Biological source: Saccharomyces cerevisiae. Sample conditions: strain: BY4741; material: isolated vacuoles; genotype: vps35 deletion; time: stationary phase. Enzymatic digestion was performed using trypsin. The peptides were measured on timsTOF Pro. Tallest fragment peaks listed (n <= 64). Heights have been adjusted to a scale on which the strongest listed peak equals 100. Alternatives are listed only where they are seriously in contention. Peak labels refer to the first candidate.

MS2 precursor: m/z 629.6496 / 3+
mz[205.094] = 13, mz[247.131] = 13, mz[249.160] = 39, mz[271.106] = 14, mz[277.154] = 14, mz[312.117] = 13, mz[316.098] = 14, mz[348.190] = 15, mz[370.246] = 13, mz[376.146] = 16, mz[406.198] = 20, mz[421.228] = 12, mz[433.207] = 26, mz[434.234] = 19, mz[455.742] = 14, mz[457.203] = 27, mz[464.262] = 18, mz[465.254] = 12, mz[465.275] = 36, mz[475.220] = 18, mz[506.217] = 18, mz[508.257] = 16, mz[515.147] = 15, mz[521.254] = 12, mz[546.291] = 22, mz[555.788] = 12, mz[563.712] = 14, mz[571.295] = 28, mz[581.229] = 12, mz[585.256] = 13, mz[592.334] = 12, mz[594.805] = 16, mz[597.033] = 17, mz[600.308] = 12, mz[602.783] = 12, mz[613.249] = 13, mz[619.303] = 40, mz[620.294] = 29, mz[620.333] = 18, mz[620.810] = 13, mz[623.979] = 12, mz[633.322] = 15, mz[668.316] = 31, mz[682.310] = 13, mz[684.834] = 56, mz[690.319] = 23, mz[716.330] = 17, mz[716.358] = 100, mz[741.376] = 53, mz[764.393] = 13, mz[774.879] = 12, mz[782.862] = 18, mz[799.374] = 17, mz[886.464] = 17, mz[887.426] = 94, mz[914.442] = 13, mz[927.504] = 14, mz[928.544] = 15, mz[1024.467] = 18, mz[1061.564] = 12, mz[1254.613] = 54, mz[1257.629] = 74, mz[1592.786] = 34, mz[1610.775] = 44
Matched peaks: 434.234 y3 +TWK, 571.295 y4 +H, 521.254 y8²⁺, 1254.613 y10 +VN, 684.834 y11²⁺ +N, 741.376 y12²⁺ +I, 1610.775 y13 +E, 887.426 y14²⁺ +Y, 277.154 b2 +IY, 406.198 b3 +E, 633.322 b5 +IN, 1024.467 y8-NH3, 619.303 y10-NH3²⁺, 1592.786 y13-H2O, 249.160 a2, 623.979 parent-NH3³⁺, 457.203 int. NVNE
Suggested sequence: IYEINVNENNIHTWK
Confidence: near certain
Chemical formula: C85H127N23O26 | Precursor error: -2.8 ppm | Share of listed intensity explained: 39% | Backbone bonds with an ion: 8 of 14 | Source protein: Phosphatase DCR2 (DCR2, Q05924) | Residues: 540-554 | Stretches of unproven order: V6-N7, E8-I11, T13-K15